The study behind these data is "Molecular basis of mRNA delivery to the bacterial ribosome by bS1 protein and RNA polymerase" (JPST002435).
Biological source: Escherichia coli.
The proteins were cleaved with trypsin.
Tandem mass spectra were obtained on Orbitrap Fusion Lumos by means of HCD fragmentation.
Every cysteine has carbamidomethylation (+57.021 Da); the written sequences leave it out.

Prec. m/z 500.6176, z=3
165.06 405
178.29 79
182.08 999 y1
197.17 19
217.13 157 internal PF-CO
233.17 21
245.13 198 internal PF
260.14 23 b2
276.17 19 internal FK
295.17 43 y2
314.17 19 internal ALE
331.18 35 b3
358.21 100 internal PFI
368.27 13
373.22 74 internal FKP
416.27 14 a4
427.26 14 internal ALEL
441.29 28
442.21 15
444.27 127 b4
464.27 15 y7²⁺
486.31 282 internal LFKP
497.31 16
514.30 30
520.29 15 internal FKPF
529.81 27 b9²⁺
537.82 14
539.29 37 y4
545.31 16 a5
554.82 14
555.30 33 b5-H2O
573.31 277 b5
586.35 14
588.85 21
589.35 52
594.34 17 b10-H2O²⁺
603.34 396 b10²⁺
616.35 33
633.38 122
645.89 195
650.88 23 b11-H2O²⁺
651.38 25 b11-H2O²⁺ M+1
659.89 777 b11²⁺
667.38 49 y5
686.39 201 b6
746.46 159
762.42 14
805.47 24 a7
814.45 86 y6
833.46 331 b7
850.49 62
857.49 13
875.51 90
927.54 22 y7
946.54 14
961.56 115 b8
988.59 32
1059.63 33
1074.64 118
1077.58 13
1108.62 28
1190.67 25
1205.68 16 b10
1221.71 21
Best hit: KMALELFKPFIY [0.99]
Theoretical neutral mass: 1498.8258 Da
Bonds covered: 10 of 11
Protein match: DNA-directed RNA polymerase subunit beta' (rpoC, P0A8T8)
Organism: Escherichia coli
Neutral mass: 1498.831 Da
Termini: one end was not made by the enzyme